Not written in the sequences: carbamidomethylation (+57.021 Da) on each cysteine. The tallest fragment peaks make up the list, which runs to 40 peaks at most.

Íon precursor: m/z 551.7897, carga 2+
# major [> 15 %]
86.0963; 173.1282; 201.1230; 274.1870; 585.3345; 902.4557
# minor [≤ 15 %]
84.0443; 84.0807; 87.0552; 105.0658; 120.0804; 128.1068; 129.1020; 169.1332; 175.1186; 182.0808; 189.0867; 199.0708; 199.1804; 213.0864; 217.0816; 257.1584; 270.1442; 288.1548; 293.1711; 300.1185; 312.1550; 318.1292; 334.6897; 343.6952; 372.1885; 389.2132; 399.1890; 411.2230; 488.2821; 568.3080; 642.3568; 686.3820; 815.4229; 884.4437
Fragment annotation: y1 (175.1186); y2 (274.1870); y3 (389.2132); y4 (488.2821); y5 (585.3345); y5++ (293.1711); y6 (686.3820); y6++ (343.6952); y7 (815.4229); y8 (902.4557); b2 (201.1230); b3 (288.1548); y2-NH3 (257.1584); y3-NH3 (372.1885); y5-NH3 (568.3080); y6-H2O++ (334.6897); y8-H2O (884.4437); b3-H2O (270.1442); b4-H2O (399.1890); a2 (173.1282); SE-CO internal (189.0867); SE-H2O internal (199.0708); SE internal (217.0816); SET-H2O internal (300.1185); PVD internal (312.1550); SET internal (318.1292); PVDV internal (411.2230); immonium E-H2O (84.0443); immonium L/I (86.0963)
Best hit: SISETPVDVR (near certain)
Modifications: none
Molecular formula: C46H79N13O18
Calculated monoisotopic mass: 1101.5666 Da
Mass error: -1.6 ppm
Matched intensity: 93%
Protein match: Amyloid beta precursor like protein 2 (APLP2, Q06481)
Protein's organism: Homo sapiens
Cleavage: one end was not made by the enzyme
Residues the ladder does not order: S1-I2

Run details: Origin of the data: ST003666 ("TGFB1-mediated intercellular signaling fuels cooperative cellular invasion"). The analysed material came from Homo sapiens. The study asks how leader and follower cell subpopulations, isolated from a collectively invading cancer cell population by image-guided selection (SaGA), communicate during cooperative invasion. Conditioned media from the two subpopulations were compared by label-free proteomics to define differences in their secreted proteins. Recorded for this sample: material: conditioned medium; strain: follower subpopulation. Protein digestion was performed with trypsin. Instrument: Thermo Orbitrap Fusion Lumos Tribrid, HCD.